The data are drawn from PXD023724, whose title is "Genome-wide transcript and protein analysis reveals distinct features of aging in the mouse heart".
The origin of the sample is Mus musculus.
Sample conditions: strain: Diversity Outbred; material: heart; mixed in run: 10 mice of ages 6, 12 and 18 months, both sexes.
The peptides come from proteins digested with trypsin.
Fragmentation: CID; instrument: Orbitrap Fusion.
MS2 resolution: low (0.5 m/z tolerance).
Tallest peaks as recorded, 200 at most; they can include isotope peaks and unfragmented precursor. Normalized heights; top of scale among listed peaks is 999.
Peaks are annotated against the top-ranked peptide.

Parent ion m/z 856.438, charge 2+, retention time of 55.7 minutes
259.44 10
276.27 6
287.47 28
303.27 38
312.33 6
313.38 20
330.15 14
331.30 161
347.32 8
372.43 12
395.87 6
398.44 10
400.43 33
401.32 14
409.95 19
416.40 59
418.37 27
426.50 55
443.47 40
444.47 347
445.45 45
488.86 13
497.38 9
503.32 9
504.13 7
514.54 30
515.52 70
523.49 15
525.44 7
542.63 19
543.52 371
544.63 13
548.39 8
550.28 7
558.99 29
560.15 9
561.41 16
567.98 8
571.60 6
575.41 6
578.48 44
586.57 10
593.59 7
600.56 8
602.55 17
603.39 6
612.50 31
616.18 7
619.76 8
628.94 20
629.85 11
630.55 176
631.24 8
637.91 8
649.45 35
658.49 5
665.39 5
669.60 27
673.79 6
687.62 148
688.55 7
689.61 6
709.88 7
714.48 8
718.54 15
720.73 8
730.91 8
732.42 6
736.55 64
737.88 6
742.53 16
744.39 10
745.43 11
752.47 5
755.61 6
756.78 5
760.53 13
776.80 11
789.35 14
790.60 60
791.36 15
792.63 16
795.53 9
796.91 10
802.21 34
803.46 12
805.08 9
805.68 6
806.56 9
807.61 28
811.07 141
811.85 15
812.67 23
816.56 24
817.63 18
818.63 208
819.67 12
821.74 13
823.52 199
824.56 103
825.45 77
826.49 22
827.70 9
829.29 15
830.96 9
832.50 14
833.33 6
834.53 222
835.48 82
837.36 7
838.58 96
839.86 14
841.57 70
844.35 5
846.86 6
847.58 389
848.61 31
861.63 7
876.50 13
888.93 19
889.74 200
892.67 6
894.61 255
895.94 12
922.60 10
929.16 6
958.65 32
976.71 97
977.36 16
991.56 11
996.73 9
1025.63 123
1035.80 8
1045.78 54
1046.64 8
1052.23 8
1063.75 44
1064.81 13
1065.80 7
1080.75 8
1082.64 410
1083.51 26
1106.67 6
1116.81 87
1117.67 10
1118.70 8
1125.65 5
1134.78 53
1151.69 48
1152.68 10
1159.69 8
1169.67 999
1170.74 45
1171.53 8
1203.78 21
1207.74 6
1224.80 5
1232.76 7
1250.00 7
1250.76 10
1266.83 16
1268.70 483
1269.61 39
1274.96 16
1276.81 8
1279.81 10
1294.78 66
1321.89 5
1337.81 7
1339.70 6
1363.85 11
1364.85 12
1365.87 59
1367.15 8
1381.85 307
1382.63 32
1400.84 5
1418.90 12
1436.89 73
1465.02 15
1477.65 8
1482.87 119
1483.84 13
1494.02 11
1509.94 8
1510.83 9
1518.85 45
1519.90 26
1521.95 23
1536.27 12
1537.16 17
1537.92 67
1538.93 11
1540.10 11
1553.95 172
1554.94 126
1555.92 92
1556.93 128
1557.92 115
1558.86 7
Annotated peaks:
331.30,b1
400.43,y4-18
416.40,a2
418.37,y4
426.50,b2-18
444.47,b2
445.45,b2 isotope
515.52,a3
543.52,b3
544.63,b3 isotope
578.48,y5
612.50,b4-18
630.55,b4
649.45,y6
669.60,b5-18
687.62,b5
688.55,b5 isotope
736.55,y7
790.60,a6
818.63,b6
819.67,b6 isotope
823.52,y8
824.56,y8 isotope
847.58,precursor-18(2+)
889.74,b7
894.61,y9
958.65,b8-18
976.71,b8
1025.63,y10
1045.78,b9-18
1046.64,b9-18 isotope
1063.75,b9
1064.81,b9 isotope
1082.64,y11
1083.51,y11 isotope
1116.81,b10-18
1117.67,b10-18 isotope
1134.78,b10
1151.69,y12-18
1169.67,y12
1170.74,y12 isotope
1268.70,y13
1269.61,y13 isotope
1294.78,b11
1365.87,b12
1381.85,y14
1436.89,b13
1537.92,b14
1538.93,b14 isotope
Suggested sequence: (tmt)-TLVSGMASSAC(cam)AATR (confident)
Mods: a TMT 6/10/11-plex tag on the N-terminus and carbamidomethylation on C11; Calculated mass: 1710.8596 Da; Bonds covered: 14 of 14; Organism: Mus musculus